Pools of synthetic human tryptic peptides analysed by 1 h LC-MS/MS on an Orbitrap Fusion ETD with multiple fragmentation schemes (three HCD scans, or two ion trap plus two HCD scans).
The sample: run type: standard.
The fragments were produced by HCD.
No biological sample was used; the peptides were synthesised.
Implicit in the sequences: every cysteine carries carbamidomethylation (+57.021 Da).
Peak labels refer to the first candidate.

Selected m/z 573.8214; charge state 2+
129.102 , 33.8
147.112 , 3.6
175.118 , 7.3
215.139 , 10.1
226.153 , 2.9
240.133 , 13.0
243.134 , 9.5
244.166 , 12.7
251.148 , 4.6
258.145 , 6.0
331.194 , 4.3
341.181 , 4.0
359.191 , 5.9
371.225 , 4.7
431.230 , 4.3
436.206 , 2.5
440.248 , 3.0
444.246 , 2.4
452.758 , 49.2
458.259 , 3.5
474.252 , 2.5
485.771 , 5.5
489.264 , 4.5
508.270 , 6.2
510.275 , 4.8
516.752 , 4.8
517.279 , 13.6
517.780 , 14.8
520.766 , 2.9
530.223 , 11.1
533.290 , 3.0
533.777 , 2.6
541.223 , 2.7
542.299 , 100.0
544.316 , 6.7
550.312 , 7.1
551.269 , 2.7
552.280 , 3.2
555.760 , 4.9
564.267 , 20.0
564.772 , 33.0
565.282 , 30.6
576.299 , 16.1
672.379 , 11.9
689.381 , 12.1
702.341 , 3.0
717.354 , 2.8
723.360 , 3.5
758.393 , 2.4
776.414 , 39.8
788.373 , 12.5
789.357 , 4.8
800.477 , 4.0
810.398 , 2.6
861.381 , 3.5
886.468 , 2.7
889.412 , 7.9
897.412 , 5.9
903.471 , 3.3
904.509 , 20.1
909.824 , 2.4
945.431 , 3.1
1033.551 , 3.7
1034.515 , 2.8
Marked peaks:
129.102 → y1-H2O
147.112 → y1
215.139 → a2
226.153 → y2-H2O
240.133 → internal ISG-H2O
243.134 → b2
244.166 → y2
258.145 → internal ISG
331.194 → y3
359.191 → internal ISGT
371.225 → b3
440.248 → b4-H2O
444.246 → y9-NH3^2
452.758 → y9^2
458.259 → b4
489.264 → y5
508.270 → y10-H2O^2
517.279 → y10^2
517.780 → y10^2+i
576.299 → y6
689.381 → y7
758.393 → y8-H2O
776.414 → y8
903.471 → b9
904.509 → y9
1033.551 → y10
Putative peptide: LEKSISGTSPK - high, 99%
Modifications: none
Molecular formula: C49H87N13O18
Calculated monoisotopic mass: 1145.6292 Da
Precursor error: -0.8 ppm
Precursor neutral mass: 1145.628 Da